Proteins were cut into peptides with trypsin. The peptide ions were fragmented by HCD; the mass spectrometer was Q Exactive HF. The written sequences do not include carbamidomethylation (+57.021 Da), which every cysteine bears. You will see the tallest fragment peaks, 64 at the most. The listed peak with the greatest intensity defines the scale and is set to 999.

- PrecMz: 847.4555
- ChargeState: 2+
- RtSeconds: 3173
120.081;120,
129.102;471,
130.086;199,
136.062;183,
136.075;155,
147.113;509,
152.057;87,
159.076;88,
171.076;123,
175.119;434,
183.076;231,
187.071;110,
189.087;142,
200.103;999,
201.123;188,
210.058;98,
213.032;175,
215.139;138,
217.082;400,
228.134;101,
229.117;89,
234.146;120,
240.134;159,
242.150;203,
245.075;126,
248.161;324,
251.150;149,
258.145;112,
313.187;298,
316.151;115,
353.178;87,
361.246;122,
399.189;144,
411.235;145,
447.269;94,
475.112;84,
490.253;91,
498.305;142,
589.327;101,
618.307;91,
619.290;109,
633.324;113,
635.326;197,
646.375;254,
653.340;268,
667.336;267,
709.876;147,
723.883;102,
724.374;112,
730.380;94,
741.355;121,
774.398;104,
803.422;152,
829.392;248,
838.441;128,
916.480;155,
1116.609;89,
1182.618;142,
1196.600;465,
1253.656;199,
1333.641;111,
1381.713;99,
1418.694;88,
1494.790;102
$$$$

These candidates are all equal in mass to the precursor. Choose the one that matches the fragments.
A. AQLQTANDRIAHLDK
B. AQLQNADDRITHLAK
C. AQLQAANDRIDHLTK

AQLQAANDRIDHLTK (C). Matching the b and y ions to the spectrum gives 8 for A, 8 for B and 15 for C.

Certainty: very strong, 99%
Fragment ions: 129.102 -> y1-H2O, 130.086 -> y1-NH3, 147.113 -> y1, 183.076 -> b2-NH3, 200.103 -> b2, 201.123 -> ID-CO internal, 215.139 -> LT internal, 229.117 -> ID internal, 242.150 -> QL internal, 248.161 -> y2, 251.150 -> HL internal, 313.187 -> b3, 361.246 -> y3, 498.305 -> y4, 667.336 -> b12^2+, 723.883 -> b13^2+, 774.398 -> b14^2+, 803.422 -> y14-NH3^2+, 838.441 -> prec-H2O^2+, 1182.618 -> y10, 1196.600 -> b11, 1253.656 -> y11, 1333.641 -> b12, 1381.713 -> y12, 1494.790 -> y13